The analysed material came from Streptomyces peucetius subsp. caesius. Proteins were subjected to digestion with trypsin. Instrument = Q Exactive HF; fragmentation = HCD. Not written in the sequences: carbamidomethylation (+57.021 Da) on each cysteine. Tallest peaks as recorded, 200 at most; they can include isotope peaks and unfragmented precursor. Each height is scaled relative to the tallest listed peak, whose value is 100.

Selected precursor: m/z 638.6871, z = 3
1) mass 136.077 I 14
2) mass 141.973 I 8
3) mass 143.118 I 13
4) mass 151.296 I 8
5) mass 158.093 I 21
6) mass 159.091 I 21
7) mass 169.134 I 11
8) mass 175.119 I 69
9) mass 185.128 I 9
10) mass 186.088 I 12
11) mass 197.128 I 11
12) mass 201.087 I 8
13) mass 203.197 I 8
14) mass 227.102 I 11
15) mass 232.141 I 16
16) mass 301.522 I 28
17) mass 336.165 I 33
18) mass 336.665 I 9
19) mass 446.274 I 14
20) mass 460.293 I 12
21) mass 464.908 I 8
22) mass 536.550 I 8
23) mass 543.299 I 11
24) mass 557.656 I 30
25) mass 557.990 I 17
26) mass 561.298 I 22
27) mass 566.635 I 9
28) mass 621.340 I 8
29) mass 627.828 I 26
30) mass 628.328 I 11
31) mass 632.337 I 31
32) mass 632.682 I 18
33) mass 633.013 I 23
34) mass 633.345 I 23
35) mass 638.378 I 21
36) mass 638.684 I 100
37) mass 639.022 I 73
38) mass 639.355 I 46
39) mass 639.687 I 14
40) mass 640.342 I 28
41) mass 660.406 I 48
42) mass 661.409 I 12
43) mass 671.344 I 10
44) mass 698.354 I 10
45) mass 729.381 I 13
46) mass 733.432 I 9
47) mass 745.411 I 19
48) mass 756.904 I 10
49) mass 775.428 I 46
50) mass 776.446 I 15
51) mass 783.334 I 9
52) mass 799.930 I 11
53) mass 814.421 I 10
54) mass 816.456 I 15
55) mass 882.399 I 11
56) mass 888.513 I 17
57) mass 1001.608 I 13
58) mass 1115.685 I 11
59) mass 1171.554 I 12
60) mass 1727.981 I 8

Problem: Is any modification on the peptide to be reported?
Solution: No reportable modification.

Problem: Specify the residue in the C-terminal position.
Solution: Arginine [R].

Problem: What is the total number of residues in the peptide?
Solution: Peptide length = 16 residues.

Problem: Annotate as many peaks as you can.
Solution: 175.12 is y1 +R, 460.29 is y4 +TAL, 660.41 is y6 +SI, 775.43 is y7 +D, 888.51 is y8 +L, 1001.61 is y9 +L, 557.66 is y14^3+, 336.17 is b5^2+, 627.83 is b10^2+, 671.34 is b11^2+ +S, 158.09 is y1-17, 783.33 is b6-17, 561.30 is b9-18^2+, 632.68 is precursor-18^3+, 638.68 is precursor^3+, 185.13 is int AL, 336.67 is b5^2+ isotope, 557.99 is y14^3+ isotope, 628.33 is b10^2+ isotope, 633.01 is precursor-18^3+ isotope, 633.35 is precursor-18^3+ 2nd isotope, 639.02 is precursor^3+ isotope, 639.36 is precursor^3+ 2nd isotope, 639.69 is precursor^3+ 3rd isotope, 661.41 is y6 isotope

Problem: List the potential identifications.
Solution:
- QDRRDELLLDSITALR (prob. 0.99)